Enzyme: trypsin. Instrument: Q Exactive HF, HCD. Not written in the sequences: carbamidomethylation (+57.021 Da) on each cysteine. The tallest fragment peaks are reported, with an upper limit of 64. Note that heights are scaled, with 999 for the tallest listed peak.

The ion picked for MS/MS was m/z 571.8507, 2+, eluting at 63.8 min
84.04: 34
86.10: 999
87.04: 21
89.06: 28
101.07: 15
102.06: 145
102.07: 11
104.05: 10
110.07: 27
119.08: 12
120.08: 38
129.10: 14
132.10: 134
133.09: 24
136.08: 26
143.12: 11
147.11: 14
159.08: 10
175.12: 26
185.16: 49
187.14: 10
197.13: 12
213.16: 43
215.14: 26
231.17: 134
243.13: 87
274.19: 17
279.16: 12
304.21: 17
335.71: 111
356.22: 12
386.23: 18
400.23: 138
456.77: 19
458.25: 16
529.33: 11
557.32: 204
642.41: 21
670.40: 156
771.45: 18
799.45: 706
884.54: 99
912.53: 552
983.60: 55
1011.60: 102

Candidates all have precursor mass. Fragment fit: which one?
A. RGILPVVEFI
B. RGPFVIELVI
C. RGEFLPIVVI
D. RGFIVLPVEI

B: RGPFVIELVI.

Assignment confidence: 0.99
Ions assigned:
ion	m/z
imm E-H2O	84.04
imm L/I	86.10
imm E	102.06
imm F	120.08
y(1)+	132.10
y(2)-H2O+	213.16
internal IE-CO	215.14
y(2)+	231.17
internal IE	243.13
b(5)++	279.16
b(6)++	335.71
internal IEL	356.22
b(7)++	400.23
b(8)++	456.77
b(4)+	458.25
a(5)+	529.33
b(5)+	557.32
a(6)+	642.41
b(6)+	670.40
a(7)+	771.45
b(7)+	799.45
a(8)+	884.54
b(8)+	912.53
a(9)+	983.60
b(9)+	1011.60